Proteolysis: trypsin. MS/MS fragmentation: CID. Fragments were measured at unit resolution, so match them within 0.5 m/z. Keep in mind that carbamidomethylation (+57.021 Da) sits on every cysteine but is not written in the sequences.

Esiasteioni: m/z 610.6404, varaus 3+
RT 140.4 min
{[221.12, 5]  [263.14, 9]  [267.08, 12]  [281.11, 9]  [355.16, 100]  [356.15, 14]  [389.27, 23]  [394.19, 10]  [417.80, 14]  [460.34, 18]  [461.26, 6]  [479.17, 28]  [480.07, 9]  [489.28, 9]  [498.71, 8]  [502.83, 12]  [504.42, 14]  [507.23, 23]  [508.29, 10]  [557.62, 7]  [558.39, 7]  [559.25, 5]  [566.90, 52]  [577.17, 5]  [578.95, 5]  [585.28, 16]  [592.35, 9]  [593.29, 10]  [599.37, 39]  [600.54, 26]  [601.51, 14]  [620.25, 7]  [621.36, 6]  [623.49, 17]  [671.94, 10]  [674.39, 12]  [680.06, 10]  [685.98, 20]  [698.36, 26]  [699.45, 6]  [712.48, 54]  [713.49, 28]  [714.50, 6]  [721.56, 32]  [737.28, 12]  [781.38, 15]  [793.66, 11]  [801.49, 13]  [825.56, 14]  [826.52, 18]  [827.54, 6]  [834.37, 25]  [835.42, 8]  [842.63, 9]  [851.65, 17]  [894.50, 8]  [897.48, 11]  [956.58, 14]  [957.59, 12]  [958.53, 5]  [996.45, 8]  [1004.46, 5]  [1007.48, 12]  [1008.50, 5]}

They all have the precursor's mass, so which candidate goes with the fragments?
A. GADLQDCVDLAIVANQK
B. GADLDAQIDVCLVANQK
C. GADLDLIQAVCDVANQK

GADLDLIQAVCDVANQK, candidate C.

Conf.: 0.99
Labelled peaks: y(3) +NQK = 389.27, y(4) +A = 460.34, y(6) +DV = 674.39, y(7) +C = 834.37, y(7)^2 = 417.80, y(9) +AV = 1004.46, y(9)^2 = 502.83, y(10)^2 +Q = 566.90, y(11)^2 +I = 623.49, y(12)^2 +L = 680.06, y(13)^2 +D = 737.28, y(15)^2 +DL = 851.65, b(6) = 585.28, b(7) +I = 698.36, b(8) +Q = 826.52, b(9) +A = 897.48, b(10)^2 +V = 498.71, b(11)^2 +C = 578.95, b(13)^2 +DV = 685.98, b(14)^2 +A = 721.56, b(14)-H2O^2 = 712.48, b(16)^2 or y(15)-H2O^2 = 842.63, y(4) 13C = 461.26, b(7) 13C = 699.45, b(8) 13C = 827.54, y(7) 13C = 835.42